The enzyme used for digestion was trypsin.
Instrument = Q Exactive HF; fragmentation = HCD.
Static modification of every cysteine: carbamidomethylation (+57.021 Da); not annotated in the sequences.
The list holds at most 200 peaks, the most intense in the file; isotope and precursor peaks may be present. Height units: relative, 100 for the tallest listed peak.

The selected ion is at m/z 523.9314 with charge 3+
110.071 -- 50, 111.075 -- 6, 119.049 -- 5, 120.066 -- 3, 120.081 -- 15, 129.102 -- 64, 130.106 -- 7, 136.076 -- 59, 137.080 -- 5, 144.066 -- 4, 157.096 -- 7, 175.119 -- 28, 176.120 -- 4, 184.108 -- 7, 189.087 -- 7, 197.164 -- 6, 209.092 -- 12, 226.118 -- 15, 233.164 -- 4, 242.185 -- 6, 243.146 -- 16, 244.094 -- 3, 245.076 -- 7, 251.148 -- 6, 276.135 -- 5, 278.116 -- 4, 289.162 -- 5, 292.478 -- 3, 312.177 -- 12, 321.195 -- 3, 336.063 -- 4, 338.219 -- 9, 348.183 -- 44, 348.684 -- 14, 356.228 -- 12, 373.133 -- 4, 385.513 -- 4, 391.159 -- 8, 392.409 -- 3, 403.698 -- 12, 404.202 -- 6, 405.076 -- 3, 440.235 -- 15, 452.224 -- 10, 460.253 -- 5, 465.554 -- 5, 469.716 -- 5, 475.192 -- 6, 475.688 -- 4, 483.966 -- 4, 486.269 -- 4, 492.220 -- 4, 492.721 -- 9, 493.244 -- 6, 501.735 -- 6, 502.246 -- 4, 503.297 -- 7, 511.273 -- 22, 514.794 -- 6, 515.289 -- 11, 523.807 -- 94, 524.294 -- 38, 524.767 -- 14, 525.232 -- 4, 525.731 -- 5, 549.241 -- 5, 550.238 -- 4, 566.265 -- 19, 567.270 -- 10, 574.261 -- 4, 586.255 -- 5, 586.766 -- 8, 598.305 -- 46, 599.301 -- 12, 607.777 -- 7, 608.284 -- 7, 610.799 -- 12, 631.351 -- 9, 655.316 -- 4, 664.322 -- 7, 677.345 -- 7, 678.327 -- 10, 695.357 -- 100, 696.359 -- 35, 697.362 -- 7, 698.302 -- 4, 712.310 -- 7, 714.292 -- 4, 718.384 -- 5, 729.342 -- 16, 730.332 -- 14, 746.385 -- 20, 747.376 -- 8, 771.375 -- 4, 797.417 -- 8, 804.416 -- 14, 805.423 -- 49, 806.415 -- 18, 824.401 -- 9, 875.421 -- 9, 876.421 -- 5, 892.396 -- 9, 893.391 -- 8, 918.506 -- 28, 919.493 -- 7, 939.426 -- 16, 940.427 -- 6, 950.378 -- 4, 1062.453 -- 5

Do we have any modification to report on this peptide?
None to report.

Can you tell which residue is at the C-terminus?
That is arginine (R).

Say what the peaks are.
110.071 → imm. H
111.075 → imm. H isotope
120.081 → imm. F
175.119 → y1
226.118 → b2-NH3
242.185 → int. KL
243.146 → b2
244.094 → int. QD
245.076 → int. DE
276.135 → int. FQ
312.177 → y2
338.219 → b3-H2O
348.183 → y6 2+
348.684 → y6 2+ isotope
356.228 → b3
373.133 → int. QDE
391.159 → int. FQD
403.698 → y7-H2O 2+
404.202 → y7-H2O 2+ isotope
440.235 → y3
486.269 → b4-NH3
503.297 → b4
511.273 → y4
525.731 → y9-NH3 2+
598.305 → y5
607.777 → y10 2+
608.284 → y10 2+ isotope
631.351 → b5
655.316 → y11-H2O 2+
664.322 → y11 2+
677.345 → y6-H2O
678.327 → y6-NH3
695.357 → y6
696.359 → y6 isotope
697.362 → y6 2nd isotope
718.384 → a6
746.385 → b6
824.401 → y7
875.421 → b7
876.421 → b7 isotope
939.426 → y8
940.427 → y8 isotope

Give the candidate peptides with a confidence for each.
NKLFQDEPSAQHR - confident

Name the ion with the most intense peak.
What appears at m/z 695.357 is y6, namely the last 6 residues (PSAQHR), charge 1+.

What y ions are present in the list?
y1, y2, y3, y4, y5, y6, y7, y8, y10 and y11.